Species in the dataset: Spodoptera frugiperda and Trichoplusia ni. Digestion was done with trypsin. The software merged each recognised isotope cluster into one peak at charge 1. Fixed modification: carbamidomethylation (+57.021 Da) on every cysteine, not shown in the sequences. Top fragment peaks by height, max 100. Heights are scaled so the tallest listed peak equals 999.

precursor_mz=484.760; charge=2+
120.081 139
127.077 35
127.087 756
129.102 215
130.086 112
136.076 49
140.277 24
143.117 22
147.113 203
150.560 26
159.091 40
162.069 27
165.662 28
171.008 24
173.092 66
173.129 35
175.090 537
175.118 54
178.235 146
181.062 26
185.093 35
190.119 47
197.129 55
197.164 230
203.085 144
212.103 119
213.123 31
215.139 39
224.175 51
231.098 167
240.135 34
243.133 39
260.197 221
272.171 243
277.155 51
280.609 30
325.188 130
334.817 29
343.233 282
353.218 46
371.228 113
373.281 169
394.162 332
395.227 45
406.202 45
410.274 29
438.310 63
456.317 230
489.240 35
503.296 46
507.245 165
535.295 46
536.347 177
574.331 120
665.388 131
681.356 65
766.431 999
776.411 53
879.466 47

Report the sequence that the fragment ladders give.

Precursor (2+) at m/z 484.760: neutral mass 967.505 Da.

y series (read from the C-terminus; start 19.018, water plus a proton):
y1 147.113: +128.095 = K
y2 260.197: +113.084 = L/I
y3 373.281: +113.084 = L/I
y4 536.347: +163.066 = Y
y5 665.388: +129.041 = E
y6 766.431: +101.043 = T
How far from the last y ion to MH+? 202.08 = a mass that would fit A + M, or T + T

Putting the steps together: <gap 202.08>TEYLLK. This is not a full sequence. I and L are not distinguished.

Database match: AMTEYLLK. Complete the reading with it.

AM weighs 202.078, for the gap of 202.08.
Calculated mass 967.505 Da; observed 967.505 Da.

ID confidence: firm, 99%
Labelled peaks: y1-H2O 129.102 | y1-NH3 130.086 | imm(Y) 136.076 | y1 147.113 | a2 175.090 | b2 203.085 | y2 260.197 | y3 373.281 | internal TEY 394.162 | internal TEYL 507.245 | y4 536.347 | y5 665.388 | y6 766.431 | y7-H2O 879.466